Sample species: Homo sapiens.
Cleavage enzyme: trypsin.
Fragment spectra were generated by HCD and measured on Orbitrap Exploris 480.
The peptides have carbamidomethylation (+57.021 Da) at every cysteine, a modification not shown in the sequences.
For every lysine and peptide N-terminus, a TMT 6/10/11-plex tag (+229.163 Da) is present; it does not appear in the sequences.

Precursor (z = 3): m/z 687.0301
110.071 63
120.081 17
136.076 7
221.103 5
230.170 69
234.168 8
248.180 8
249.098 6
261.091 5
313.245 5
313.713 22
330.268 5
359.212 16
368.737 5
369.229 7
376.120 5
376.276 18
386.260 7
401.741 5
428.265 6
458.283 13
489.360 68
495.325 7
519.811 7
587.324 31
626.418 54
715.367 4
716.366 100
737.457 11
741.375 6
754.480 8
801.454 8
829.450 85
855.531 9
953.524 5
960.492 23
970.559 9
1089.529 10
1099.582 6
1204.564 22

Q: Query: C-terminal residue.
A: L/I (leucine or isoleucine).

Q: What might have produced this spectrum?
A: EVEELMEDTQHKL
Probability correct: 99%

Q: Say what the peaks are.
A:
  110.071 immonium H
  230.170 whole tag
  261.091 int ME
  313.713 y3++
  359.212 b1+
  369.229 y4-NH3++
  376.120 int MED
  428.265 y5++
  458.283 b2+
  489.360 y2+
  495.325 int HK
  587.324 b3+
  626.418 y3+
  716.366 b4+
  737.457 y4-NH3+
  754.480 y4+
  801.454 a5+
  829.450 b5+
  855.531 y5+
  953.524 y6-NH3+
  960.492 b6+
  970.559 y6+
  1089.529 b7+
  1099.582 y7+
  1204.564 b8+

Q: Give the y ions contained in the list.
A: y2, y3, y4, y5, y6 and y7.